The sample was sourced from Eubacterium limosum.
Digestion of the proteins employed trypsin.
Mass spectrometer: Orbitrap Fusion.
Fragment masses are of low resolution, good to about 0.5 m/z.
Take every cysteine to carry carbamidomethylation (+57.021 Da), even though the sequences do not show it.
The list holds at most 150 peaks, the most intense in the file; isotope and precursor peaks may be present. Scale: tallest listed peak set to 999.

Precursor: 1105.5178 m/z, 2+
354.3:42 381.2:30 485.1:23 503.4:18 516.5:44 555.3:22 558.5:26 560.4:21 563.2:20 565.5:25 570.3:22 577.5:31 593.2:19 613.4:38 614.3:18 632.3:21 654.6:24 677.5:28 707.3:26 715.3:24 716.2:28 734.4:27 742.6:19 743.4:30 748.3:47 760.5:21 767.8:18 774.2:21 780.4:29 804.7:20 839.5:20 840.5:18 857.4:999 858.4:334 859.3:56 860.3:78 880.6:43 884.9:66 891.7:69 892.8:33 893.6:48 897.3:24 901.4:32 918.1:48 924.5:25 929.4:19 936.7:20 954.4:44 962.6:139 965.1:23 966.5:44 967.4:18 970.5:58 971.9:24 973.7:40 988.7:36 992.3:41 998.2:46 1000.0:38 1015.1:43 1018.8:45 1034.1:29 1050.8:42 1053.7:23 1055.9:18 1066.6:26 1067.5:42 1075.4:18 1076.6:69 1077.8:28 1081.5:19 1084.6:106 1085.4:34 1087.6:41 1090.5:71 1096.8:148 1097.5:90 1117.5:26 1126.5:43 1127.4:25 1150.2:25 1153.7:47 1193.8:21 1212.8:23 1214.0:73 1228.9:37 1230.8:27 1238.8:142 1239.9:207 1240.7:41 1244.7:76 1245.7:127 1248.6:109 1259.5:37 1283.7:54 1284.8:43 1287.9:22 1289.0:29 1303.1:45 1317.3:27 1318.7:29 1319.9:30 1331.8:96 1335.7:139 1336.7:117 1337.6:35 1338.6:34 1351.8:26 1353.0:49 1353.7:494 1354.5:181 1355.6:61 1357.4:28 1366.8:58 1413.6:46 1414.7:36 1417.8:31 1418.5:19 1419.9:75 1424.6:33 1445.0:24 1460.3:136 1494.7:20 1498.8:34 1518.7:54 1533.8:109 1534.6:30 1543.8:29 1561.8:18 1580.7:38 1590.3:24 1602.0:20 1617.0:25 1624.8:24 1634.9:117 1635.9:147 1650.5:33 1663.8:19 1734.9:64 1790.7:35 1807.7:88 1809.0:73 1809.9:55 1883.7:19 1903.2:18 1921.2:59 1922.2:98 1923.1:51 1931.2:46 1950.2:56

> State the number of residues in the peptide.
Residues: 19.

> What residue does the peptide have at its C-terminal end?
It is arginine (R).

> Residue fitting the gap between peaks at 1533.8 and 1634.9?
The step is 101.1; threonine (T) has residue mass 101.0 and matches it.

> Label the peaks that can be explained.
516.5  y4
558.5  b5-H2O
613.4  y5-H2O
677.5  b6
743.4  y6-NH3
760.5  y6
839.5  y7-H2O
857.4  y7
858.4  y7 iso1
966.5  b9
967.4  b9 iso1
970.5  y8
1066.6  y9-H2O
1084.6  y9
1096.8  precursor-H2O²⁺
1126.5  b10
1127.4  b10 iso1
1240.7  b11
1244.7  y10
1331.8  y11
1335.7  b12-H2O
1336.7  b12-H2O iso1
1353.7  b12
1354.5  b12 iso1
1533.8  y13
1534.6  y13 iso1
1634.9  y14
1635.9  y14 iso1
1807.7  b16

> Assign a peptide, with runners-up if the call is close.
SFEIVTDSSCNLPEDIIDR
P(correct): 0.99

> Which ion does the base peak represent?
The annotation at m/z 857.4 is y7, which stands for the last 7 residues (PEDIIDR), charge 1+.

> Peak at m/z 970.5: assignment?
m/z: 970.5 | Ion: y8 | Description: the last 8 residues (LPEDIIDR), charge 1+

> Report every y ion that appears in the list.
y4, y6, y7, y8, y9, y10, y11, y13 and y14.

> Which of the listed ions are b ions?
b6, b9, b10, b11, b12 and b16.